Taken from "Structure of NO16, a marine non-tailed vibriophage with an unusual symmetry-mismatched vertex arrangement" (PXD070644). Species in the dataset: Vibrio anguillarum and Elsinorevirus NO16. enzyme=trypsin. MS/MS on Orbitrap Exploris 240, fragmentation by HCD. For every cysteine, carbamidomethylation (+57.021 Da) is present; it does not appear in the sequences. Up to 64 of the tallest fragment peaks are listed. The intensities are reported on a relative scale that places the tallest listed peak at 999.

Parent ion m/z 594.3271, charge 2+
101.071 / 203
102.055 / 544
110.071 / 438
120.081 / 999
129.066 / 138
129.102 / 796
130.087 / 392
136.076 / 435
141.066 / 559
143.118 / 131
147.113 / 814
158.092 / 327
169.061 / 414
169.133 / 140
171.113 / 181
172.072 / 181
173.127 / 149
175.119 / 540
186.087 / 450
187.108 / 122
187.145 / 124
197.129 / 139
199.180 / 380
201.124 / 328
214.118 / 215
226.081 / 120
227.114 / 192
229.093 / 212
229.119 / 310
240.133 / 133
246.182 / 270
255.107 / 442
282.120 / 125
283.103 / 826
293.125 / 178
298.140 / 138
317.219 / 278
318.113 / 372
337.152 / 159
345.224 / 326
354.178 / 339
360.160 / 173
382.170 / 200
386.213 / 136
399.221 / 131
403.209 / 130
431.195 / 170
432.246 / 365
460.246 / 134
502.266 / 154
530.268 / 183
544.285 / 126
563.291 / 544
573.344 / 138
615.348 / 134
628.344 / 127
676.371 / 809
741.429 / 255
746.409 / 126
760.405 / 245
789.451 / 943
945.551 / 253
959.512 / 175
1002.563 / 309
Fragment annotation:
y1+: 147.113
y2+: 246.182
y3+: 317.219
y4+: 432.246
y5+: 563.291
y6+: 676.371
y7+: 789.451
y9+: 945.551
y10+: 1002.563
b2+: 186.087
y1-H2O+: 129.102
y1-NH3+: 130.087
b2-NH3+: 169.061
b3-NH3+: 226.081
b4-H2O+: 282.120
b4-NH3+: 283.103
b5-NH3+: 382.170
a2+: 158.092
int(GGV): 214.118
int(NGG): 229.093
int(MDA): 318.113
int(LMD): 360.160
int(LMDA): 431.195
Proposed peptide: ANGGVLLMDAVK
Match probability: 99%
Chemical formula: C51H90N14O16S; Calculated mass: 1186.6380 Da; Mass error: +1.4 ppm; Bonds covered: 9 of 11